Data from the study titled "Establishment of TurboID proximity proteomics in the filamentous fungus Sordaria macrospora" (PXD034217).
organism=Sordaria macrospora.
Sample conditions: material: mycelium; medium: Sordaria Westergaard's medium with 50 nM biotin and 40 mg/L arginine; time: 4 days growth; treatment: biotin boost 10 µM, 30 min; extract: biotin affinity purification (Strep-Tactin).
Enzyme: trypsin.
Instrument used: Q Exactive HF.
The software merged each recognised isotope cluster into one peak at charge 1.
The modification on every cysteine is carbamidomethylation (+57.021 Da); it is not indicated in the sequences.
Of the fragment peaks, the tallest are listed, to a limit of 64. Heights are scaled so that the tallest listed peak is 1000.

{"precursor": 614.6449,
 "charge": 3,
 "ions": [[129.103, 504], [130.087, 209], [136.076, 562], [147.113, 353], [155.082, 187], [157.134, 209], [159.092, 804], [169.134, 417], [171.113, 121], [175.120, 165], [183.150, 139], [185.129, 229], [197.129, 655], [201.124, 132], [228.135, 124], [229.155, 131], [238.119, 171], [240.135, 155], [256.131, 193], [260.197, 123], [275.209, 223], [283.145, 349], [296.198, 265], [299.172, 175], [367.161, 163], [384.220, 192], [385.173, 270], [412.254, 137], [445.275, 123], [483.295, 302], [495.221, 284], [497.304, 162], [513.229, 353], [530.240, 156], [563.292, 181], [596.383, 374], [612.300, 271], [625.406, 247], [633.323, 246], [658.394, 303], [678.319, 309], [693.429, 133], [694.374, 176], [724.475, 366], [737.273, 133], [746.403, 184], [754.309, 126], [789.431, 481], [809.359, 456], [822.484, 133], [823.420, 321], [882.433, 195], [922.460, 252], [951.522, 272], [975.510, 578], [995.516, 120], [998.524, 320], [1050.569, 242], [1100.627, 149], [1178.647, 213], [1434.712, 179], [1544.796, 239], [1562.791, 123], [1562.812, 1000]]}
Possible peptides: {"YFNTNNIWMNVNAIK": 0.90}
PTMs: none
Precursor error: +10.8 ppm
Cleavages seen: 7 of 14
Species: Sordaria macrospora
Measured neutral mass: 1840.913 Da
Identified fragments: y1-H2O = 129.103; y1-NH3 = 130.087; Y immonium = 136.076; y1 = 147.113; W immonium = 159.092; y2 = 260.197; a2 = 283.145; int NAI = 299.172; y4 = 445.275; y6 = 658.394; b6 = 754.309; y7 = 789.431; y8 = 975.510